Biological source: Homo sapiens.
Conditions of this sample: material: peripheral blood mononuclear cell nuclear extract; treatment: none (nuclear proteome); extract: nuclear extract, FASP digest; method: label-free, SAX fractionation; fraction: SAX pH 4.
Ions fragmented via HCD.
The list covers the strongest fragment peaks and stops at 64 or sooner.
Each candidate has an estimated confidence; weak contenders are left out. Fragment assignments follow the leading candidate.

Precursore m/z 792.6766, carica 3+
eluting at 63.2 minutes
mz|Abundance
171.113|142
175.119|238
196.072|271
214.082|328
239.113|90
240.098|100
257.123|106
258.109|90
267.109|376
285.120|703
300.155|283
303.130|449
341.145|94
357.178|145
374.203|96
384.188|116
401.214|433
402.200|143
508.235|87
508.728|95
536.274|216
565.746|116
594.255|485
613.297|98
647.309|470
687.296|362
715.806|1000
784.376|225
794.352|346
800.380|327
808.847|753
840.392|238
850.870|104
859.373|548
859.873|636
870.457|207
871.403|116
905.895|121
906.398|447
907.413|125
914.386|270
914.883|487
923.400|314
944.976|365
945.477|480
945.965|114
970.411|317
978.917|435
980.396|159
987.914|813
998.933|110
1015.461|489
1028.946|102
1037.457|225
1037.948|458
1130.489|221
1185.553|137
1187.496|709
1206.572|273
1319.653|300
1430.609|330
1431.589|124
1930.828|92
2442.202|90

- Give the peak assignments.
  {"y1 +R": 175.119, "y6": 647.309, "y7 +H": 784.376, "y8 +S": 871.403, "y10 +GS": 1015.461, "y10^2": 508.235, "y11 +D": 1130.489, "y11^2": 565.746, "y12 +G": 1187.496, "y12^2": 594.255, "y13^2 +W": 687.296, "y14 +G": 1430.609, "y14^2": 715.806, "y15^2 +W": 808.847, "y16^2 +T": 859.373, "y17^2 +Q": 923.400, "y18^2 +E": 987.914, "y19^2 +V": 1037.457, "b4": 303.130, "b5 +V": 402.200, "y17-H2O^2": 914.386, "y17-NH3^2": 914.883, "y18-H2O^2": 978.917, "y19-NH3^2": 1028.946, "b3-H2O": 214.082, "b4-H2O": 285.120, "b5-H2O": 384.188, "a5": 374.203, "int(AV)": 171.113, "int(EQ-H2O)": 240.098, "int(EQ)": 258.109, "int(AVE)": 300.155, "int(VEQ)": 357.178, "y16^2 13C": 859.873}

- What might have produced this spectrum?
  GSSAVEQTWGWGDGSSHGSQAER
Confidence: 0.90
Apparently also in the isolation window: HELSTEYIPDPER (2+), giving b2 267.109, y3 401.214, y5 613.297, y10 1206.572, y11 1319.653